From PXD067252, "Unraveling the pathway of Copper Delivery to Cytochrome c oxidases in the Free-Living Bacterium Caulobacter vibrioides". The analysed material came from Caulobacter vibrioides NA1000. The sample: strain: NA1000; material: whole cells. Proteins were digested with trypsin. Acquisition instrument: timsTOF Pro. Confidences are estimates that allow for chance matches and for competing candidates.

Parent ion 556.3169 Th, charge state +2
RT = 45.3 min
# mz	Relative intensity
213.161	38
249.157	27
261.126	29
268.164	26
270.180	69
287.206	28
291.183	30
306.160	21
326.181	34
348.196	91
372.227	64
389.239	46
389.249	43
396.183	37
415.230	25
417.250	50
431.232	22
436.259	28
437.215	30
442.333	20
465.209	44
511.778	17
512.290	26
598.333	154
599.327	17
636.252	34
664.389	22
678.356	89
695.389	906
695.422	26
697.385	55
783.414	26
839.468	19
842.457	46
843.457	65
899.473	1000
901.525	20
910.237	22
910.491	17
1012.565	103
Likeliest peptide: VLGFPYIFR (99%)
Chemical formula: C57H82N12O11 | Precursor mass error: -3.0 ppm | Cleavages seen: 5 of 8 | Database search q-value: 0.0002 | Protein match: NADP-dependent malic enzyme (CCNA_03663, A0A0H3CFK2) | Residues: 330-338 | Species: Caulobacter vibrioides | Termini: one end was not made by the enzyme
Ion assignments: 213.161 (b2), 261.126 (PY internal), 270.180 (b3), 348.196 (y5(2+)), 417.250 (b4), 598.333 (y4), 678.356 (y5-NH3), 695.389 (y5), 842.457 (y6), 899.473 (y7), 1012.565 (y8)